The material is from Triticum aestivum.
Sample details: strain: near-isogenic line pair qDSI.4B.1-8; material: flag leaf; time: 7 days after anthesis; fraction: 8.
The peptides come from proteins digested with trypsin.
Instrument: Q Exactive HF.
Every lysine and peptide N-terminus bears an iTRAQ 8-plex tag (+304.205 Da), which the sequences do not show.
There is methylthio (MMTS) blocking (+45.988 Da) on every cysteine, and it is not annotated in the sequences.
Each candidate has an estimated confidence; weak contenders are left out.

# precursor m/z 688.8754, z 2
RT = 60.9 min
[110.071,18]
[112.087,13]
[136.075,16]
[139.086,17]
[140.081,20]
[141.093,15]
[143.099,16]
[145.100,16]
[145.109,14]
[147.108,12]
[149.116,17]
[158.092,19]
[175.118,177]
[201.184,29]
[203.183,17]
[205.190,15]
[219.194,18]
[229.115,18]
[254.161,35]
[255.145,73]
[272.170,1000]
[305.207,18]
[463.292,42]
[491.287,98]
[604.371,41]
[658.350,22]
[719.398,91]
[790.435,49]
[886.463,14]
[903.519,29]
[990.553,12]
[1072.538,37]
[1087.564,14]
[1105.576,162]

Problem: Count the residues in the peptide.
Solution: 9 residues long.

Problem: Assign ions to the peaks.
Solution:
- 175.12: y(1)
- 272.17: y(2)
- 658.35: y(6)
- 886.46: y(8)
- 491.29: b(1)
- 604.37: b(2)
- 719.40: b(3)
- 790.44: b(4)
- 903.52: b(5)
- 990.55: b(6)
- 1105.58: b(7)
- 158.09: y(1)-NH3
- 254.16: y(2)-H2O
- 255.15: y(2)-NH3
- 1087.56: b(7)-H2O
- 463.29: a(1)
- 229.12: ID internal
- 112.09: Imm-R-NH3

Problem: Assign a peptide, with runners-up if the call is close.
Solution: WIDALSDPR
ID confidence: 0.99

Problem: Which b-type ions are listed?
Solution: b1, b2, b3, b4, b5, b6 and b7.

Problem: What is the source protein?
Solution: Catalase-1 (CAT1, Q43206), residues 450 to 458; number of other genes with the same peptide: 3.

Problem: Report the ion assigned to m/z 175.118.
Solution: m/z 175.118 is identified as y(1), representing the last residue (R), charge 1+.

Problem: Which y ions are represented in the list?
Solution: y1, y2, y6 and y8.